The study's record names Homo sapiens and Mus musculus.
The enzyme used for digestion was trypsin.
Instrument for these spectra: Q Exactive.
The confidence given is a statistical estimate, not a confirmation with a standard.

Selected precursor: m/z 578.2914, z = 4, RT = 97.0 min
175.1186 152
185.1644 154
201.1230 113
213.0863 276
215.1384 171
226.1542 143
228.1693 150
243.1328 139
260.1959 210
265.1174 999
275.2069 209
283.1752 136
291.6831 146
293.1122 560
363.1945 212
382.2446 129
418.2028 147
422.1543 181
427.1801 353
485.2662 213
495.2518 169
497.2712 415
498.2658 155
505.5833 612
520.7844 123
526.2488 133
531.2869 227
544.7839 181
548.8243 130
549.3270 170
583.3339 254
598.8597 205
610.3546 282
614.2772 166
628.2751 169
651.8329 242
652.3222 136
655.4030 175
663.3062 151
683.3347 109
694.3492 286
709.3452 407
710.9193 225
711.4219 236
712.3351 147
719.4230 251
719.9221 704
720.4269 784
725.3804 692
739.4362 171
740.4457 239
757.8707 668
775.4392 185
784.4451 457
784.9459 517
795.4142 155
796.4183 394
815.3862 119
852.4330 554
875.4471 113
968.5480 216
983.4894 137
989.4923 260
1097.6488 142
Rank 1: GPKVDIDAPDVDVHGPDWHLK
How sure: confident
Molecular formula: C104H156N28O32 | Monoisotopic mass: 2309.1440 Da | Bonds covered: 14 of 20 | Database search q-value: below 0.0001 | From protein: Neuroblast differentiation-associated protein AHNAK (AHNAK, Q09666) | Species: Homo sapiens | Residues whose order the peaks leave open: G1-K3, V11-D12, P16-D17, W18-H19, L20-K21
Identified fragments:
260.20 y2
583.33 y4
795.41 y6
852.43 y7
989.49 y8
495.25 y8^2+
544.78 y9^2+
651.83 y11^2+
709.35 y12^2+
757.87 y13^2+
505.58 y13^3+
283.18 b3
382.24 b4
497.27 b5
610.35 b6
725.38 b7
363.19 b7^2+
796.42 b8
418.20 y7-17^2+
652.32 b13-18^2+
427.18 PDVD internal
526.25 PDVDV internal
663.31 PDVDVH internal